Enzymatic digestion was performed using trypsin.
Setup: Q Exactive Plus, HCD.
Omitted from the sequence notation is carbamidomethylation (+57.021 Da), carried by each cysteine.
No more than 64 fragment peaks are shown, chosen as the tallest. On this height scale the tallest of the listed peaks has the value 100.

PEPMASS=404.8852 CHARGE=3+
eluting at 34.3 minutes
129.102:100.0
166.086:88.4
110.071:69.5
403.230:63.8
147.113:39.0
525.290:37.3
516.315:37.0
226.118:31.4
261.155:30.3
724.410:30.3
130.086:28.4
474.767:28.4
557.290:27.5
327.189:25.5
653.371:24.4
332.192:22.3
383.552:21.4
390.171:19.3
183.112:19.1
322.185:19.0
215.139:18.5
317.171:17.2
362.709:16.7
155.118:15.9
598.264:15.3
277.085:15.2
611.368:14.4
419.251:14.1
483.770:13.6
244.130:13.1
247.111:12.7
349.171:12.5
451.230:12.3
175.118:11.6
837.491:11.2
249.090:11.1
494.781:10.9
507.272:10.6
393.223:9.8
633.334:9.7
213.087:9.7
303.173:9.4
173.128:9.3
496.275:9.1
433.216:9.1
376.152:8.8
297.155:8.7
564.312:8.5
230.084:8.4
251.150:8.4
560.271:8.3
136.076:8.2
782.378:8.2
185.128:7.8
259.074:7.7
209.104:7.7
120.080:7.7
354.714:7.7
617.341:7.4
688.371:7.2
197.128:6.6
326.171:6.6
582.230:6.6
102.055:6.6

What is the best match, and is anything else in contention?
1) VM[+15.9949]ELAHIAANK: 99%

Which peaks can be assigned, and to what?
102.055 -> imm. E, 110.071 -> imm. H, 129.102 -> y1-H2O, 130.086 -> y1-NH3, 147.113 -> y1, 183.112 -> b2-CH4SO, 185.128 -> LA internal, 209.104 -> AH internal, 244.130 -> y2-NH3, 247.111 -> b2, 249.090 -> M[+15.9949]E-CO internal, 251.150 -> HI internal, 259.074 -> M[+15.9949]E-H2O internal, 261.155 -> y2, 277.085 -> M[+15.9949]E internal, 322.185 -> LAH internal, 327.189 -> y6^2, 332.192 -> y3, 349.171 -> b6^2, 362.709 -> y7^2, 376.152 -> b3, 383.552 -> precursor-CH4SO^3, 390.171 -> M[+15.9949]EL internal, 393.223 -> AHIA internal, 403.230 -> y4, 419.251 -> y8^2, 451.230 -> ELAH internal, 474.767 -> y9-H2O^2, 483.770 -> y9^2, 496.275 -> b5-CH4SO, 516.315 -> y5, 525.290 -> y10-CH4SO^2, 557.290 -> y10^2, 560.271 -> b5, 633.334 -> b6-CH4SO, 653.371 -> y6, 724.410 -> y7, 837.491 -> y8